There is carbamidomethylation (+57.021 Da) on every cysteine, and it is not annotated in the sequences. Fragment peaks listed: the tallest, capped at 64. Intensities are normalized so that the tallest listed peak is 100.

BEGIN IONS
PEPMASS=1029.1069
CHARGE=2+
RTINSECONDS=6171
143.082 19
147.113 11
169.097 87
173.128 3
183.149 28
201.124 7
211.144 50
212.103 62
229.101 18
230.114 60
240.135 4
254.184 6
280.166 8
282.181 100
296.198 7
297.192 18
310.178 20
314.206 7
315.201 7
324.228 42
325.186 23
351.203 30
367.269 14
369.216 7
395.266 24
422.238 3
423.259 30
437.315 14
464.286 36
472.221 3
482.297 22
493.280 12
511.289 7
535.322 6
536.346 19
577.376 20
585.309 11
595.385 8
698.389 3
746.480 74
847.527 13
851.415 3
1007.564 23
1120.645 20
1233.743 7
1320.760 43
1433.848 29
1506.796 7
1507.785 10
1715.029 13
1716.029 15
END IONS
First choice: AASLPAIISLLCTPLILYK
P(correct): 99%
Other contenders: nothing close
Calculated monoisotopic mass: 2056.2006 Da
Error: -0.7 ppm
Bond coverage: 15 of 18
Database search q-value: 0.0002
Peak annotations: 143.082 = b2; 147.113 = y1; 169.097 = internal-PA; 173.128 = internal-SL-CO; 183.149 = internal-LP-CO; 201.124 = internal-SL; 211.144 = internal-LP; 212.103 = b3-H2O; 230.114 = b3; 282.181 = internal-LPA; 296.198 = internal-IIS-H2O; 310.178 = y2; 314.206 = internal-IIS; 324.228 = internal-PLI; 325.186 = b4-H2O; 369.216 = internal-ASLP; 395.266 = internal-LPAI; 422.238 = b5-H2O; 423.259 = y3; 437.315 = internal-PLIL; 472.221 = internal-LCTP; 482.297 = internal-PAIIS; 493.280 = b6-H2O; 511.289 = b6; 536.346 = y4; 595.385 = internal-PAIISL; 746.480 = y6; 847.527 = y7; 1007.564 = y8; 1120.645 = y9; 1233.743 = y10; 1320.760 = y11; 1433.848 = y12; 1715.029 = y15; 1716.029 = y15 isotope

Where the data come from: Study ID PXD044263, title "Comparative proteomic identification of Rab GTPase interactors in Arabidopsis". The analysed material came from Arabidopsis thaliana. The sample: strain: Col-0; material: roots; treatment: naphthyl acetic acid; dose: 5 µM; time: 3 days after treatment (17 days growth); medium: 0.3x Murashige and Skoog, 1% sucrose, liquid; extract: anti-GFP co-immunoprecipitation of crosslinked microsomes. Enzymatic digestion was performed using trypsin. The peptides were measured on Q Exactive.